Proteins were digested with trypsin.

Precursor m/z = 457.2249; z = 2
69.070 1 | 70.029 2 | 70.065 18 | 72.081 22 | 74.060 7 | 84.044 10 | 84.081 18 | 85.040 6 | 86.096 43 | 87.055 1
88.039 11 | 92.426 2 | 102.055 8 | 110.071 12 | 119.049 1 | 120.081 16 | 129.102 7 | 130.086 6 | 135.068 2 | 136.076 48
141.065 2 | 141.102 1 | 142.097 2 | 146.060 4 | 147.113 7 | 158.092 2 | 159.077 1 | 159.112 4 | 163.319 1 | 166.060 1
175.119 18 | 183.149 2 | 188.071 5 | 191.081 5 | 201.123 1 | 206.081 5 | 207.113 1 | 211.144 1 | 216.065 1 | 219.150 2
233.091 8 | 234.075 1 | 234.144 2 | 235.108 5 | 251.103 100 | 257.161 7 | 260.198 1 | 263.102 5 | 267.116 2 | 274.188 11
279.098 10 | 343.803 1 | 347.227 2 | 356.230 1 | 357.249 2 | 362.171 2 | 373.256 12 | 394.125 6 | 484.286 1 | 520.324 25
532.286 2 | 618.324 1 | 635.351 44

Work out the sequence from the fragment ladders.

With a charge of 2+, the precursor at m/z 457.2249 amounts to 912.435 Da as a neutral molecule.

Starting from water plus a proton (19.018), the y series reads from the C-terminus:
y1 175.119: +156.101 = R
y2 274.188: +99.069 = V
y3 373.256: +99.068 = V
y4 520.324: +147.068 = F
y5 635.351: +115.027 = D
Remainder from the last y ion to MH+: 278.09 = a gap that may be D + Y, or F + M, or M + M(+15.99) (this step gives no order)

b series (read from the N-terminus; start 1.007, a proton):
b2 279.098: +278.091 = a gap that may be D + Y, or F + M, or M + M(+15.99) (this step gives no order)
b3 394.125: +115.027 = D

Putting the steps together: [gap 278.091]DFVVR. This is not a full sequence.

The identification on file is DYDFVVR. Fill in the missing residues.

Gap 278.091 -> DY (278.090)
Peptide mass: 912.434 Da (calculated).

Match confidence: confident
Identified fragments: 72.081 is immonium V | 88.039 is a1 | 120.081 is immonium F | 136.076 is immonium Y | 158.092 is y1-NH3 | 175.119 is y1 | 235.108 is internal DF-CO | 251.103 is a2 | 257.161 is y2-NH3 | 263.102 is internal DF | 274.188 is y2 | 279.098 is b2 | 356.230 is y3-NH3 | 362.171 is internal DFV | 373.256 is y3 | 394.125 is b3 | 520.324 is y4 | 618.324 is y5-NH3 | 635.351 is y5